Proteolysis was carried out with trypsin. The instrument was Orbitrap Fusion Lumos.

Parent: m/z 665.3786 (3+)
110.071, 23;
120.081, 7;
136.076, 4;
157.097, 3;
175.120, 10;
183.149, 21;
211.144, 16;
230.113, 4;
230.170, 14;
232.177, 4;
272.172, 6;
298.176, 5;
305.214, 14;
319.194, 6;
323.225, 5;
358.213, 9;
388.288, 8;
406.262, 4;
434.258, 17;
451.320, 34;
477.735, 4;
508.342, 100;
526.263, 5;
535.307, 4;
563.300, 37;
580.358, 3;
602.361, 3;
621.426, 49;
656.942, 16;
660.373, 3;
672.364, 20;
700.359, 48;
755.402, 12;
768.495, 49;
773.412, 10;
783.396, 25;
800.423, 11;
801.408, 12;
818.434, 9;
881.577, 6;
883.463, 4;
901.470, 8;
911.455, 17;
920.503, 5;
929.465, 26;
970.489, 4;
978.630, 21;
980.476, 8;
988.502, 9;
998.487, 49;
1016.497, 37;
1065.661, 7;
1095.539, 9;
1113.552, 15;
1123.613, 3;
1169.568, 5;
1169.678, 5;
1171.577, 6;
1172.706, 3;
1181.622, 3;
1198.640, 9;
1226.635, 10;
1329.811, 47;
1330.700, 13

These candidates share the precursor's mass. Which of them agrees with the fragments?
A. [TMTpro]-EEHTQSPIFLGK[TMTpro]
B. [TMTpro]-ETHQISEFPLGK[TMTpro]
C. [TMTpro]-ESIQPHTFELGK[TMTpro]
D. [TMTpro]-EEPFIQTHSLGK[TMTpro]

It's A: [TMTpro]-EEHTQSPIFLGK[TMTpro]. Matching the b and y ions to the spectrum gives 15 for A, 7 for B, 4 for C and 6 for D.

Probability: 99%
Assignments:
- y2, 508.342
- y3, 621.426
- y4, 768.495
- b6-18, 998.487
- b3, 700.359
- b2, 563.300
- b6, 1016.497
- y1, 451.320
- b5, 929.465
- b4-18, 783.396
- imm H, 110.071
- PI-28 internal, 183.149
- y6, 978.630
- a3, 672.364
- b1, 434.258
- b5-18, 911.455
- PI internal, 211.144
- b7, 1113.552
- intact tag, 305.214
- b4, 801.408
- b8, 1226.635
- a4, 773.412
- a8, 1198.640
- PIF internal, 358.213
- b7-18, 1095.539
- a6, 988.502
- a5, 901.470
- imm F, 120.081
- y7, 1065.661
- y5, 881.577
- SPI internal, 298.176
- TQ internal, 230.113
- a2, 535.307
- a1, 406.262